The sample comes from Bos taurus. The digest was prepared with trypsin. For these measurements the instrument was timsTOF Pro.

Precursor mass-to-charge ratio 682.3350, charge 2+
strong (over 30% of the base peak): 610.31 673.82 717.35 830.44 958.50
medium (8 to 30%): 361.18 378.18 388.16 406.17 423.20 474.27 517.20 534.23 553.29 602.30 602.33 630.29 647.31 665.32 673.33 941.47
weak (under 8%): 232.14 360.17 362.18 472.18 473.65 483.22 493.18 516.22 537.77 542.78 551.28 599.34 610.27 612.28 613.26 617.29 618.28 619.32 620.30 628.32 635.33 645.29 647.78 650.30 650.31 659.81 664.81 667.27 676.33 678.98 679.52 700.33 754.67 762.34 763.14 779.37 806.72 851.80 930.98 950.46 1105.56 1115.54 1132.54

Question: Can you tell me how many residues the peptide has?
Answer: 12 residues.

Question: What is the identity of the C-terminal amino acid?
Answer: Arginine, symbol R.

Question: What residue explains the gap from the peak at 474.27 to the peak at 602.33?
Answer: The step is 128.06; glutamine (Q) has residue mass 128.06 and matches it.

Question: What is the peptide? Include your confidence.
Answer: GSNFQLDQLQ(+0.98)GR (confident)

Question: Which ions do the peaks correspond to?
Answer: 361.18 (y3) | 378.18 (a4) | 388.16 (b4-H2O) | 406.17 (b4) | 474.27 (y4) | 516.22 (b5-H2O) | 517.20 (b5-NH3) | 534.23 (b5) | 553.29 (y9^2) | 602.33 (y5) | 610.31 (y10^2) | 619.32 (a6) | 630.29 (b6-NH3) | 647.31 (b6) | 673.33 (parent-H2O^2) | 673.82 (parent-NH3^2) | 700.33 (y6-NH3) | 717.35 (y6) | 762.34 (b7) | 830.44 (y7) | 941.47 (y8-NH3) | 958.50 (y8) | 1105.56 (y9) | 1132.54 (b10)